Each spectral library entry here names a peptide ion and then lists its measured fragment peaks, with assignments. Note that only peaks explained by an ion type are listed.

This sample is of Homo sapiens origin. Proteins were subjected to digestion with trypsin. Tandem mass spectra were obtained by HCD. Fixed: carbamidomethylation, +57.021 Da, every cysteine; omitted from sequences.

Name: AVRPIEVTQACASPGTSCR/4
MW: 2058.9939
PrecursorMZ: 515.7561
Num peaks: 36
133.043 26 Imm-C(cam)
143.118 12 a_2
155.081 9 int. PG
171.113 7 b_2
175.119 9 y_1
212.103 16 int. TQ-H2O
230.113 24 int. TQ
232.075 23 int. AC
319.106 12 int. CAS
327.213 12 b_3
330.149 24 y_6-H2O++
333.699 12 b_6++
339.155 59 y_6++
383.233 6 b_7++
422.181 11 y_3
424.753 14 b_8-H2O++
433.760 13 b_8++
488.783 8 b_9-H2O++
523.228 15 y_4
533.308 10 b_10++
537.350 20 b_5
562.240 8 y_5-H2O
580.250 49 y_5
588.750 7 y_11-H2O++
638.396 8 a_6
659.290 25 y_6-H2O
666.393 89 b_6
677.303 100 y_6
737.469 10 a_7
746.321 7 y_7-H2O
764.332 19 y_7
765.461 40 b_7
835.369 13 y_8
866.509 10 b_8
995.400 7 y_9
1066.434 7 y_10
Certainty: very high, 99%